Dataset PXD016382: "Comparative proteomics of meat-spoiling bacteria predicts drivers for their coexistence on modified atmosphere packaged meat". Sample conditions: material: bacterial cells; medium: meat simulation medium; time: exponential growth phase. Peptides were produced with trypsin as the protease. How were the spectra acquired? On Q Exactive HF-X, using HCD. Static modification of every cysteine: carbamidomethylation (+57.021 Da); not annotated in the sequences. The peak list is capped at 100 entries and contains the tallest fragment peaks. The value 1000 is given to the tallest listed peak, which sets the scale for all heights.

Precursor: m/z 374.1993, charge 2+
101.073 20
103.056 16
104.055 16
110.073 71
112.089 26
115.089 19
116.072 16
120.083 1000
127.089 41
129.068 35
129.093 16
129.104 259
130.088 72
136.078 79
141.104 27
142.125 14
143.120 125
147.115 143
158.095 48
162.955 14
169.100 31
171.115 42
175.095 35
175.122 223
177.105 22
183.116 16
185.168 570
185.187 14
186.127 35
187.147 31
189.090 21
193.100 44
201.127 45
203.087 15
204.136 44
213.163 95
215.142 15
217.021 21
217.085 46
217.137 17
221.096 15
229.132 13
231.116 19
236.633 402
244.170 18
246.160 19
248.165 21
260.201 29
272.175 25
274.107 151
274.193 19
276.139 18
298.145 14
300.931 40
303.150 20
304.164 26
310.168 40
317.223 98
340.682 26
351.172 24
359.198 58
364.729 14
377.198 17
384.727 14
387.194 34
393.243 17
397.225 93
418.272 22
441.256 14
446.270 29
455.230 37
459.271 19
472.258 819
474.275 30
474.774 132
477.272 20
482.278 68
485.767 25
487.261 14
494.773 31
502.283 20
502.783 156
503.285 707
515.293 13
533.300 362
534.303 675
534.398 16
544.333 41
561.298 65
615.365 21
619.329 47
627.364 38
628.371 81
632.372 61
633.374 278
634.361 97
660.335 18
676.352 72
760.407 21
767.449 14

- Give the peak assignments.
  175.122  y1
304.164  y2
472.258  y4
236.633  y4^2
619.329  y5
310.168  y5^2
676.352  y6
129.068  b2
276.139  b3
158.095  y1-17
455.230  y4-17
101.073  a2
298.145  int(PAE)
112.089  R-17 immonium
120.083  F immonium

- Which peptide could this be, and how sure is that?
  {"AGFPAER": 0.95}

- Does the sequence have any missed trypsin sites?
  Missed cleavages: none.

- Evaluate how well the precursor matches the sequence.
  The computed m/z is 374.1928; the error is therefore +17.2 ppm.

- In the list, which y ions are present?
  y1, y2, y4, y5 and y6.

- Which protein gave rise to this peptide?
  Diaminopimelate decarboxylase (lysA, A0A1D2KJ48, Brochothrix thermosphacta), residues 98 to 104.